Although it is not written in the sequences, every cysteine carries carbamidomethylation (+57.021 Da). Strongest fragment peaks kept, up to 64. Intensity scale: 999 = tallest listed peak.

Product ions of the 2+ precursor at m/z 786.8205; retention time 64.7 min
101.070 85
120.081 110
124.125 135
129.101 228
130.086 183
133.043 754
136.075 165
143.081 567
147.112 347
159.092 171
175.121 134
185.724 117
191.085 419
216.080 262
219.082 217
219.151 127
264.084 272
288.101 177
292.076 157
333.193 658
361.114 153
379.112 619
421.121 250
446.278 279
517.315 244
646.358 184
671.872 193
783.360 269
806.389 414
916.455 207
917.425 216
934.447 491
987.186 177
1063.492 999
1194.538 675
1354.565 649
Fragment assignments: 1063.492 -> y(8), 133.043 -> immonium C(cam), 1194.538 -> y(9), 333.193 -> y(2), 1354.565 -> y(10), 379.112 -> b(3), 934.447 -> y(7), 191.085 -> a(2), 806.389 -> y(6), 147.112 -> y(1), 446.278 -> y(3), 421.121 -> internal CME, 517.315 -> y(4), 129.101 -> y(1)-H2O, 219.082 -> b(2), 917.425 -> y(7)-NH3, 646.358 -> y(5), 130.086 -> y(1)-NH3, 159.092 -> immonium W, 101.070 -> immonium Q
Putative peptide: SMCMEQCEALWK
P(correct): 0.99
Modified residues: only the fixed ones
Formula: C64H101N17O21S4
Monoisotopic mass: 1571.6241 Da
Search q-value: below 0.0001
Source protein: Rhoptry neck protein 2 (RON2, B6KV60)
Order taken from the database: S1-M2

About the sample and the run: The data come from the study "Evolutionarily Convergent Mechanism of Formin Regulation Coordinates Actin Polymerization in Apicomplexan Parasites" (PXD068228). organism=Toxoplasma gondii ME49. Recorded for this sample: strain: ME49; extract: in-gel tryptic digest. Protease used: trypsin. Instrument for these spectra: Orbitrap Eclipse.